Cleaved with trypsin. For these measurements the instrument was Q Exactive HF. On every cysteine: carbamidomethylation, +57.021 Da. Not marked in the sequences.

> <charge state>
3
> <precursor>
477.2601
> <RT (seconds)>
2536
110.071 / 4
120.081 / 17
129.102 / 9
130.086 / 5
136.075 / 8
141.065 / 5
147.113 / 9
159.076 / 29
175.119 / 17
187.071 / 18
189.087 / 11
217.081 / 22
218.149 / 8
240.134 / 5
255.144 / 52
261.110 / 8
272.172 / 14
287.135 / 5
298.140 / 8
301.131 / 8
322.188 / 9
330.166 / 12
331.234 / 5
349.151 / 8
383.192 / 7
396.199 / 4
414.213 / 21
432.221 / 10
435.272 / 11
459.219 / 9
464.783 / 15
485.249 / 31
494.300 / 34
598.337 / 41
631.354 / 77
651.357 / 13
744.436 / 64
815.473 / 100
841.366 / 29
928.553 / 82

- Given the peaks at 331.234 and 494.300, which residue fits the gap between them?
  A difference of 163.066 is observed; it matches tyrosine (Y), residue mass 163.063.

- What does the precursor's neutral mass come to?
  1428.758 Da, which is the difference m/z − 1.00728 multiplied by 3.

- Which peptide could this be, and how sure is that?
  DAVSELALHYLAK
Match probability: 99%

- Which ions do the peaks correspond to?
  imm H = 110.071 | y(1)-H2O = 129.102 | y(1)-NH3 = 130.086 | imm Y = 136.075 | y(1) = 147.113 | a(2) = 159.076 | b(2) = 187.071 | internal-SE-CO = 189.087 | internal-SE = 217.081 | y(2) = 218.149 | internal-HY = 301.131 | internal-ALH = 322.188 | internal-SEL = 330.166 | y(3) = 331.234 | internal-LHY = 414.213 | internal-LALH = 435.272 | y(8) 2+ = 464.783 | internal-ALHY = 485.249 | y(4) = 494.300 | y(5) = 631.354 | y(6) = 744.436 | y(7) = 815.473 | y(8) = 928.553

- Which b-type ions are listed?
  b2.

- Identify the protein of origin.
  T-complex protein 1 subunit delta (PPAR00522_LOCUS16894, A0A7S0VJK2, Polytomella parva), residues 296 to 308.

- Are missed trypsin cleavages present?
  Missed sites: 0.